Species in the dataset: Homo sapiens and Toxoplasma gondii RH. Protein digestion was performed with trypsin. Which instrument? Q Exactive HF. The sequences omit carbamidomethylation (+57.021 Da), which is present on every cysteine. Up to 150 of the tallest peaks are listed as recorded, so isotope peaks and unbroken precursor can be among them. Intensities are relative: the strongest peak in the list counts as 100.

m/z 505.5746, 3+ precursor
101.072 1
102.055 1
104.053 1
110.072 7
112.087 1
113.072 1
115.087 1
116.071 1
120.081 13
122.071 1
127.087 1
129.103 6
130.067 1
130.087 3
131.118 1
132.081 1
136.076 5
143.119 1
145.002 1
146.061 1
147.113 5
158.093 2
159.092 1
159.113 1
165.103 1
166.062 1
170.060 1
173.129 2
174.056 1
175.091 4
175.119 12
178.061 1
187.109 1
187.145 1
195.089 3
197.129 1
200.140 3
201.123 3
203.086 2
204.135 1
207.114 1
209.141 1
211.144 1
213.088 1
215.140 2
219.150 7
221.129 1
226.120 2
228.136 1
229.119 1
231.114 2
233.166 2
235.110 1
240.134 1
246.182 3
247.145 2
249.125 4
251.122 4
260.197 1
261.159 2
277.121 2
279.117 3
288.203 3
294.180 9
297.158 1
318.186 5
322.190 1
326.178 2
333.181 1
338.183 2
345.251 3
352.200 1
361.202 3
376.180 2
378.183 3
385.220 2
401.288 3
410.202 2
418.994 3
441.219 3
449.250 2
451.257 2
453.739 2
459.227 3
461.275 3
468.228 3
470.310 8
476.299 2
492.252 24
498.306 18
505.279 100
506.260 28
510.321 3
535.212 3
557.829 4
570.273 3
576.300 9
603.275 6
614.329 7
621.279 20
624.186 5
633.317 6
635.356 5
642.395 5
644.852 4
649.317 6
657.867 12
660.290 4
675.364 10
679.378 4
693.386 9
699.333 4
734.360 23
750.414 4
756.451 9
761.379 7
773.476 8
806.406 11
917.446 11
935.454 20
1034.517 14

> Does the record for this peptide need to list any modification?
No.

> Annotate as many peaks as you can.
[(147.113, "y1"), (333.181, "y3"), (461.275, "y4"), (576.300, "y5"), (675.364, "y6"), (338.183, "y6 2+"), (806.406, "y7"), (935.454, "y8"), (468.228, "y8 2+"), (1034.517, "y9"), (203.086, "b2"), (129.103, "y1-H2O"), (130.087, "y1-NH3"), (200.140, "y2-H2O"), (201.123, "y2-NH3"), (917.446, "y8-H2O"), (459.227, "y8-H2O 2+"), (175.091, "a2"), (378.183, "MFV internal"), (102.055, "imm(E)"), (104.053, "imm(M)"), (120.081, "imm(F)")]

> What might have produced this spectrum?
MAMFVEMVDKDAK
Reliability: almost certain

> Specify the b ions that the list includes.
b2.

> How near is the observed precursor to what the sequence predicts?
The deviation from the calculated m/z of 505.5732 is +2.7 ppm.

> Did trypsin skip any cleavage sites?
It contains 1, located after K10.